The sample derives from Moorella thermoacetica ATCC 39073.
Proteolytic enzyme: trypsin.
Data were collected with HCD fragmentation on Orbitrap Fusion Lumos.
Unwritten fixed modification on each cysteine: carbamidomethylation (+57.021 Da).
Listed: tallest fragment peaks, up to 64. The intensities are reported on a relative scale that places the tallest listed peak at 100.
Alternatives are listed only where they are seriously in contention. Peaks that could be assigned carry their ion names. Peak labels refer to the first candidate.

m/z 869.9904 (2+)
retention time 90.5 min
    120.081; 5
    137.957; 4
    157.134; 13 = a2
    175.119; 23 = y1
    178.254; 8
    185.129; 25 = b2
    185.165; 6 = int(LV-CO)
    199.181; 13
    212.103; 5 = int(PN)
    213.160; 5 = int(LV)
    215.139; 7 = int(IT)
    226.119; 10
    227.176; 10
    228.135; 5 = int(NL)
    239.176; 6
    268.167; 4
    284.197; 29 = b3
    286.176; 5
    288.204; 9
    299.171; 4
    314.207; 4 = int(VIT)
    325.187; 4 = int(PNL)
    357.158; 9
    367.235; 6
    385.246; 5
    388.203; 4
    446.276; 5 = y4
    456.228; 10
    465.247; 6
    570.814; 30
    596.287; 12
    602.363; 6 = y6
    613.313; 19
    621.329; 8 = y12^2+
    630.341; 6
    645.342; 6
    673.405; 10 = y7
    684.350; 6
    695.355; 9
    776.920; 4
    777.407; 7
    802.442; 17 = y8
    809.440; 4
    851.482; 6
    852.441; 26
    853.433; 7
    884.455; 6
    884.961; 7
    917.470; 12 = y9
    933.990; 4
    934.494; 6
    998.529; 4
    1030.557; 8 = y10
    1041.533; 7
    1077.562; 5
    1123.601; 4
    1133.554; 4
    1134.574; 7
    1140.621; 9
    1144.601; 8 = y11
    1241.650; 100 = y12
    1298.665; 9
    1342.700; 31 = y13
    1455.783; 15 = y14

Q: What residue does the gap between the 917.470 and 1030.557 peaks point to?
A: The gap equals 113.087 and corresponds to leucine or isoleucine (L/I), which has a residue mass of 113.084.

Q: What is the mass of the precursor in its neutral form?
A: 1737.966 Da, obtained as 2 × (m/z − 1.00728).

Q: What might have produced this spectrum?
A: ALVITPNLDEAGVLTGR - confident, 99%

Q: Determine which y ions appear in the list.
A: y1, y4, y6, y7, y8, y9, y10, y11, y12, y13 and y14.

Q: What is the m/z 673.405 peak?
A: The ion at m/z 673.405 is y7, corresponding to the last 7 residues (AGVLTGR), charge 1+.